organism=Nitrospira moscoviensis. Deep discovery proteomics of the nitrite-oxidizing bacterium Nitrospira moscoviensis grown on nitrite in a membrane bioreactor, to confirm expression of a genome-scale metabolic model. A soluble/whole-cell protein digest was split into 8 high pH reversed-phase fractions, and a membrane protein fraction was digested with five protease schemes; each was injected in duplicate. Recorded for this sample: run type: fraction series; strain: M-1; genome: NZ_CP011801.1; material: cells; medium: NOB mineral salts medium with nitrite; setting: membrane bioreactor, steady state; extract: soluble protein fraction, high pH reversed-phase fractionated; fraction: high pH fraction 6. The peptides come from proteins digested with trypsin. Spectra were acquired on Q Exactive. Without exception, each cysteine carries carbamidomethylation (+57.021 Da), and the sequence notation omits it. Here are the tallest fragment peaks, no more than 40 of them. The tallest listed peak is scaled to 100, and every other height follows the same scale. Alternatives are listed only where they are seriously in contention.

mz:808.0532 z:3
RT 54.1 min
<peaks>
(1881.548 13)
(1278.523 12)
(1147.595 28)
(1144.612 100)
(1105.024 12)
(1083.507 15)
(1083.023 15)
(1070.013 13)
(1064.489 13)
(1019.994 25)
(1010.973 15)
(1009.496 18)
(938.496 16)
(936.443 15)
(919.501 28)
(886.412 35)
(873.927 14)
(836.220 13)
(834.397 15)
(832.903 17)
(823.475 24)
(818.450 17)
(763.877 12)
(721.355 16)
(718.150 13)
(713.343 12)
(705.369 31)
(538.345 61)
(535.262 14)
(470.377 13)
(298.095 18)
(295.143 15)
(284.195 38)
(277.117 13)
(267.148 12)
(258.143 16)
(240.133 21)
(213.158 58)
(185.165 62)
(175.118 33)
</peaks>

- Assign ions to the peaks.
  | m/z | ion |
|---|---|
| 175.12 | y1 |
| 240.13 | b2-H2O |
| 258.14 | b2 |
| 284.20 | int. IAV |
| 535.26 | y4 |
| 705.37 | y6 |
| 721.36 | y12^2 |
| 818.45 | y7 |
| 834.40 | y14-NH3^2 |
| 886.41 | y15^2 |
| 919.50 | y8 |
| 1009.50 | y17^2 |
| 1083.02 | y18^2 |
| 1144.61 | y10 |

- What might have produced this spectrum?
  1. KEFFVSQDCHPQTIAVMQTR	firm

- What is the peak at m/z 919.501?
  Peak m/z 919.501 -> y8: the last 8 residues (TIAVMQTR), charge 1+.

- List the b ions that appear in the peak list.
  b2.